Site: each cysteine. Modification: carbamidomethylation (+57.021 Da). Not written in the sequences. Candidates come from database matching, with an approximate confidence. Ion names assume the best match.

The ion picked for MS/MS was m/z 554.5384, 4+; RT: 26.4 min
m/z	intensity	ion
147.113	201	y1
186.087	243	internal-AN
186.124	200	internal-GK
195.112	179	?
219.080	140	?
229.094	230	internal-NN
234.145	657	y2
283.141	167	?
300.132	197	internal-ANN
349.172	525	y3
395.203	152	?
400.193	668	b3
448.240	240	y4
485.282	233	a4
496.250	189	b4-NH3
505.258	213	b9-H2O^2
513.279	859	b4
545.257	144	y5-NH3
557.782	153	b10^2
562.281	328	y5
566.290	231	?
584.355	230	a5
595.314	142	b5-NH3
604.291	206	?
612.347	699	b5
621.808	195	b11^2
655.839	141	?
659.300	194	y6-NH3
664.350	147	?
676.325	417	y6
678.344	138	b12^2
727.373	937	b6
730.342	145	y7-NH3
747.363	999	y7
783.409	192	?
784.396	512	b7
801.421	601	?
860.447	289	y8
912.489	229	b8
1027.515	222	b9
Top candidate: QRDIVDGKDSQILANNVDSK
Estimated confidence: firm
Formula: C91H155N29O35 | Error: +0.2 ppm | Intensity explained: 83% | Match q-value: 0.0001 | Protein match: 40S ribosomal protein S18 (MMYC01_207477, A0A175VYB3) | Organism: Madurella mycetomatis | Residues whose order the peaks leave open: Q1-D3

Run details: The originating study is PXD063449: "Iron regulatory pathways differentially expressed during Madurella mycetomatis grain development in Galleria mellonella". The sample material stems from Madurella mycetomatis. Recorded for this sample: strain: MM55; material: mycelia; treatment: iron limitation; time: 7 days; medium: iron-deplete yeast nitrogen base with glucose and glutamine, pH 6.5; extract: SDS lysate, FASP tryptic digest. The enzyme used for digestion was trypsin. Instrument: Q Exactive; fragmentation: HCD.